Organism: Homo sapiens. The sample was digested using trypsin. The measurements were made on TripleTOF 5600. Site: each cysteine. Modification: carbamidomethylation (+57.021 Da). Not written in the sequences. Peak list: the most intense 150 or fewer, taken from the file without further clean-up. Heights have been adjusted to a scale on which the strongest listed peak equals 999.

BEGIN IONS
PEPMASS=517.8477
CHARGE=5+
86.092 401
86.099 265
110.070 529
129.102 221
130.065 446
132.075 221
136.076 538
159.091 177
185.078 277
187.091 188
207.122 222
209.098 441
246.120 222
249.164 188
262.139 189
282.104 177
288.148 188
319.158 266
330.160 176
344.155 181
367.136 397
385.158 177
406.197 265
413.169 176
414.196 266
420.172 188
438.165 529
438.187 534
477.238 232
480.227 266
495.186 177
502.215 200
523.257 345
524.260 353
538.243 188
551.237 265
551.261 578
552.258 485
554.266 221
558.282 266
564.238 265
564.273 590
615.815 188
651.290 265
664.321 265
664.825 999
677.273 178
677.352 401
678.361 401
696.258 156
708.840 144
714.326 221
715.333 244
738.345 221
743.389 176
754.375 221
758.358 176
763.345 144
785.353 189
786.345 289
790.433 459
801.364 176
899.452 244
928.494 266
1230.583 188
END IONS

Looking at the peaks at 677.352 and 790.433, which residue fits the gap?
A difference of 113.081 is observed; it matches leucine or isoleucine (L/I), residue mass 113.084.

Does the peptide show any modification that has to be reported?
Negative.

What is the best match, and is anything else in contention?
AHDGGIYAISWSPDSTHLLSASGDK (confidence 0.99)

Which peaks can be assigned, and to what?
L/I immonium = 86.099, H immonium = 110.070, y1-H2O = 129.102, Y immonium = 136.076, W immonium = 159.091, y2 = 262.139, y3 = 319.158, int. HDGG = 367.136, y4 = 406.197, b5 = 438.165, y5 = 477.238, b6 = 551.261, y11²⁺ = 558.282, y6 = 564.273, y13²⁺ = 664.321, y7 = 677.352, b7 = 714.326, b8 = 785.353, y8 = 790.433, y12 = 1230.583

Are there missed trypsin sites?
No missed sites.

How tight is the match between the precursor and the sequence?
Theory gives m/z 517.8512; the error is then -6.7 ppm.

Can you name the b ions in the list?
b5, b6, b7 and b8.

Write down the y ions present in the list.
y2, y3, y4, y5, y6, y7, y8, y11, y12 and y13.